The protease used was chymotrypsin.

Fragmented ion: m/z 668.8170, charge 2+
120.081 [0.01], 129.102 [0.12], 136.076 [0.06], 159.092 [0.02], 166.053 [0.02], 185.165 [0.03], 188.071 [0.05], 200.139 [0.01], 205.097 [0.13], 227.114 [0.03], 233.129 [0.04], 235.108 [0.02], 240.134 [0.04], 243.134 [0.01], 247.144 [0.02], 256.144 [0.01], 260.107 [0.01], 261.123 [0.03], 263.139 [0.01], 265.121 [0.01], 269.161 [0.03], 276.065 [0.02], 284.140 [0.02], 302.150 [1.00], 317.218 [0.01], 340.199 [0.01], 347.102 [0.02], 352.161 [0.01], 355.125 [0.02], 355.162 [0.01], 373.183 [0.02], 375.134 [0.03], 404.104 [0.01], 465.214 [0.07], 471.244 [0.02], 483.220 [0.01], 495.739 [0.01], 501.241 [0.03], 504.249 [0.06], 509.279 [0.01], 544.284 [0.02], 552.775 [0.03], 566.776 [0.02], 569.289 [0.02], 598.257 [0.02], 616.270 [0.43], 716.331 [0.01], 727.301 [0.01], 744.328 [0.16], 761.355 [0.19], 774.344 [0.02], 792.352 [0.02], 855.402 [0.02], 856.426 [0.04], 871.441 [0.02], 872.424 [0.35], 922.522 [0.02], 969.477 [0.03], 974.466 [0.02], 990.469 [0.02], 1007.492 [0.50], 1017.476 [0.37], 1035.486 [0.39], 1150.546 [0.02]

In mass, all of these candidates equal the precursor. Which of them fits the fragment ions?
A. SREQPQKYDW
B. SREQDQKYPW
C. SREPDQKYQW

SREQDQKYPW (B). Matched b and y ion counts: 4 for A, 10 for B and 3 for C.

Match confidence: 0.99
Annotated peaks:
136.076,Imm-Y
159.092,Imm-W
205.097,y(1)
227.114,b(2)-17
233.129,YP-28 internal
261.123,YP internal
284.140,y(2)-18
302.150,y(2)
373.183,b(3)
465.214,y(3)
501.241,b(4)
566.776,b(9)(2+)
598.257,b(5)-18
616.270,b(5)
716.331,a(6)
727.301,b(6)-17
744.328,b(6)
855.402,b(7)-17
872.424,b(7)
1007.492,a(8)
1017.476,b(8)-18
1035.486,b(8)